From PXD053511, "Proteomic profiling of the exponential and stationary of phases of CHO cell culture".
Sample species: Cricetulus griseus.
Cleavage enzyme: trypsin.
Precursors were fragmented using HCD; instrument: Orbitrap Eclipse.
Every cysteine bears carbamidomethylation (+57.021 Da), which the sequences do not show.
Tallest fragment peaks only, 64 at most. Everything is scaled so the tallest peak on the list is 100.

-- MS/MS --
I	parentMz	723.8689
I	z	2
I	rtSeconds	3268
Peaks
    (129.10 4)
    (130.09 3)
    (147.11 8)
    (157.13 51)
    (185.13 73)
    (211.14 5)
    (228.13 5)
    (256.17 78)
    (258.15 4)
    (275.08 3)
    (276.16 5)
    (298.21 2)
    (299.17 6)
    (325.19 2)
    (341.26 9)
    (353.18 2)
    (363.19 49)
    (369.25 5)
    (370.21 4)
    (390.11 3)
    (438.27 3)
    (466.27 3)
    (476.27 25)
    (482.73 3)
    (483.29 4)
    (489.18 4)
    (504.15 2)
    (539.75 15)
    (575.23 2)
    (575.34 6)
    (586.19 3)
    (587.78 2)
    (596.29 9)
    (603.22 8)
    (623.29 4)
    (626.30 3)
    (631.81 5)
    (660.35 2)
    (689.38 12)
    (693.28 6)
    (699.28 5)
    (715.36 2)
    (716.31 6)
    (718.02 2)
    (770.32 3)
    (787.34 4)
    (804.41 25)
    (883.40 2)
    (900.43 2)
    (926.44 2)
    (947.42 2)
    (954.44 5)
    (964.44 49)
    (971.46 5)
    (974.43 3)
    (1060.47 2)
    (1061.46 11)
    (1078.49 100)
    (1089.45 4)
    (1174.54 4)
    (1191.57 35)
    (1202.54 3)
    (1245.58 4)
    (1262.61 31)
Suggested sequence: ALALNCDNVISEK
Probability correct: 99%
Could also be: none close
Modifications: only the fixed ones
Chemical formula: C60H103N17O22S
Calculated mass: 1445.7184 Da
Precursor error: +3.3 ppm
Explained intensity: 90%
Neutral mass: 1445.723 Da
Residues whose order the peaks leave open: A1-L2
Fragment matches:
147.11,y1
276.16,y2
363.19,y3
476.27,y4
575.34,y5
689.38,y6
804.41,y7
964.44,y8
482.73,y8^2
1078.49,y9
539.75,y9^2
1191.57,y10
596.29,y10^2
1262.61,y11
631.81,y11^2
185.13,b2
256.17,b3
369.25,b4
483.29,b5
971.46,b9
129.10,y1-H2O
130.09,y1-NH3
258.15,y2-H2O
947.42,y8-NH3
1060.47,y9-H2O
1061.46,y9-NH3
1174.54,y10-NH3
587.78,y10-NH3^2
1245.58,y11-NH3
623.29,y11-NH3^2
466.27,b5-NH3
626.30,b6-NH3
954.44,b9-NH3
157.13,a2
341.26,a4
715.36,parent-NH3^2
228.13,internal LN
275.08,internal NC
298.21,internal LAL
299.17,internal ALN
390.11,internal NCD
489.18,internal CDNV
504.15,internal NCDN